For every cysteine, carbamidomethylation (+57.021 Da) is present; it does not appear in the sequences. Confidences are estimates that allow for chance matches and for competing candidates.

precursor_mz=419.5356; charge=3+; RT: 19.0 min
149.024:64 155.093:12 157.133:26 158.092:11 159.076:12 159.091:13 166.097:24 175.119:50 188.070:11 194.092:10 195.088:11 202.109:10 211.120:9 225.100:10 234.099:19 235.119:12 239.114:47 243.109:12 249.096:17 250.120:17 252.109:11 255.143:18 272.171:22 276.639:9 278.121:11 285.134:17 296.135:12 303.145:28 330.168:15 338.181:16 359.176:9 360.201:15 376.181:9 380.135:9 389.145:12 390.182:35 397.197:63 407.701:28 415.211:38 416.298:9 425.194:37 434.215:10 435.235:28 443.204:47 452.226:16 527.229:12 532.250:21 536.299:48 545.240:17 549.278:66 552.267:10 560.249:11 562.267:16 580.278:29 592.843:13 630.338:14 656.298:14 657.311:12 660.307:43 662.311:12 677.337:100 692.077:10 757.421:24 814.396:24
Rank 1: HTGFHQNYRP (high)
Molecular formula: C56H77N19O15 | Calculated mass: 1255.5847 Da | Precursor mass error: +0.3 ppm | Explained intensity: 40% | Cleavages seen: 7 of 9 | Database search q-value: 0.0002 | Organism: Madurella mycetomatis | Observed mass: 1255.585 Da | Residues whose order the peaks leave open: H1-T2, R9-P10
Annotated peaks: 211.12 is a2, 239.11 is b2, 255.14 is y2-NH3, 272.17 is y2, 296.14 is b3, 407.70 is y6²⁺, 415.21 is a4, 425.19 is b4-H2O, 434.22 is internal-NYR, 435.24 is y3, 443.20 is b4, 532.25 is y4-NH3, 549.28 is y4, 562.27 is b9-H2O²⁺, 660.31 is y5-NH3, 677.34 is y5, 814.40 is y6

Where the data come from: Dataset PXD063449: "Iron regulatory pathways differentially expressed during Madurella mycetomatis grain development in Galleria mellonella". Sampled organism(s): Madurella mycetomatis. Mycelia grown 7 days in iron-deplete medium, ground in liquid nitrogen, SDS lysis, FASP tryptic digest; 250 ng peptides on Dionex RSLCnano with Q Exactive, 2 h 13 min gradient, Top15 DDA; Proteome Discoverer search. Protease used: trypsin. The instrument was Q Exactive, and the fragmentation method was HCD.